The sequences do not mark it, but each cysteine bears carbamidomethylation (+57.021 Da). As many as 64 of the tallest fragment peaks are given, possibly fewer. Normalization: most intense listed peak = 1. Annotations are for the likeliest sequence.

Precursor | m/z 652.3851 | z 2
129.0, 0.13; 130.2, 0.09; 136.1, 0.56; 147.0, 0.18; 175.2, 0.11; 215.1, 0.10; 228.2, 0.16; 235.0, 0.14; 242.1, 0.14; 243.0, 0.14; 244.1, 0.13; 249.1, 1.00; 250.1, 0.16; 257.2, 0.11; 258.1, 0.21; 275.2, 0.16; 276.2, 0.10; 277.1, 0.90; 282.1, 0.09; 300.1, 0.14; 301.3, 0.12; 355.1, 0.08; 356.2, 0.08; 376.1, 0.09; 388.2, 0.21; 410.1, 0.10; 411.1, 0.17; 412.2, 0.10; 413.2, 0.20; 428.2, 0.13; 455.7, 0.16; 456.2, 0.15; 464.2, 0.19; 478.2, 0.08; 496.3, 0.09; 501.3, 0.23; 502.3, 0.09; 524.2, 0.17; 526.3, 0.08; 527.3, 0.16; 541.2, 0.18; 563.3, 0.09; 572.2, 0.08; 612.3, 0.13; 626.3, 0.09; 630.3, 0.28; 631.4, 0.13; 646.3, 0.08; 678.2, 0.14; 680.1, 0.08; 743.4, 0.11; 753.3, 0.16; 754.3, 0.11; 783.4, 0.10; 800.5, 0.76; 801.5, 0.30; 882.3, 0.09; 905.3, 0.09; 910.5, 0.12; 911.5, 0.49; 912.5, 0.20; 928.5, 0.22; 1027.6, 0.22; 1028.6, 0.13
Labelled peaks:
147.0 → y1
275.2 → y2
388.2 → y3
501.3 → y4
630.3 → y5
743.4 → y6
800.5 → y7
928.5 → y8
1027.6 → y9
277.1 → b2
376.1 → b3
258.1 → y2-NH3
612.3 → y5-H2O
783.4 → y7-NH3
910.5 → y8-H2O
911.5 → y8-NH3
249.1 → a2
136.1 → immonium Y
502.3 → y4 iso1
631.4 → y5 iso1
801.5 → y7 iso1
912.5 → y8-NH3 iso1
1028.6 → y9 iso1
Putative IDs:
1. LYVQGIELLQK 99%
Intensity explained: 58%
Backbone bonds with an ion: 9 of 10
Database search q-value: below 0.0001
Protein match: TPR repeat (Tery_1883, Q114D5)
Position in protein: 67-77
Organism: Trichodesmium erythraeum
Observed mass: 1302.756 Da
Order not fixed by the main ion series: L1-Y2

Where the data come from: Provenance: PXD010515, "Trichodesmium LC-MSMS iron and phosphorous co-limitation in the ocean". Sample organism: Trichodesmium erythraeum IMS101. Sample details: strain: IMS101. Protease for the digest: trypsin. The instrument was Orbitrap Fusion. Fragments were measured at unit resolution, so match them within 0.5 m/z.